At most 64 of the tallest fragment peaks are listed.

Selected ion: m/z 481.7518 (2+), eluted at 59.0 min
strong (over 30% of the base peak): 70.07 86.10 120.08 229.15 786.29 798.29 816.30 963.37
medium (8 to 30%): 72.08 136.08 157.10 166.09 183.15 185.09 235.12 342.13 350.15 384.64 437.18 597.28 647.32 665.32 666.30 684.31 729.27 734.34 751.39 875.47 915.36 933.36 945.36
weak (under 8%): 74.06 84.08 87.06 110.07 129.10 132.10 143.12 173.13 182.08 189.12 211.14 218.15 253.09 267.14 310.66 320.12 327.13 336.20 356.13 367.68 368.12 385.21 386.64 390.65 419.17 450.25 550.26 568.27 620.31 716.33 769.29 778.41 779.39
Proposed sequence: SPLPHDSPL
Match probability: 0.99
Modified residues: none
Chemical formula: C43H67N11O14
Share of listed intensity explained: 36%
Bonds covered: 7 of 8
Source protein: Next to BRCA1 gene 1 protein (NBR1, Q14596)
Position in protein: 590-598
Protein's organism: Homo sapiens
Measured neutral mass: 961.489 Da
Peak labels:
ion	m/z
Imm-P	70.07
Imm-L/I	86.10
Imm-H	110.07
y1	132.10
a2	157.10
b2	185.09
y2-H2O	211.14
y2	229.15
int PHD	350.15
b7++	367.68
int PHDS	437.18
y5-H2O	550.26
y5	568.27
b6	647.32
y6	665.32
b7-H2O	716.33
b7	734.34
y7	778.41
y8	875.47

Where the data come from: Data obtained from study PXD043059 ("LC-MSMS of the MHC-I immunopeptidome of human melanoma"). Species of origin: Homo sapiens. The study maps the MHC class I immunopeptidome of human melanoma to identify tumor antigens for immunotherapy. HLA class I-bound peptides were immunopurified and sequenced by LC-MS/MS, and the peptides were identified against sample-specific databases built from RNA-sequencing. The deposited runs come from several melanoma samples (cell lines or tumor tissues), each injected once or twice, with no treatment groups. Recorded for this sample: extract: MHC class I immunoprecipitated peptides. The peptides were not produced by a protease digestion step. Instrument: orbitrap.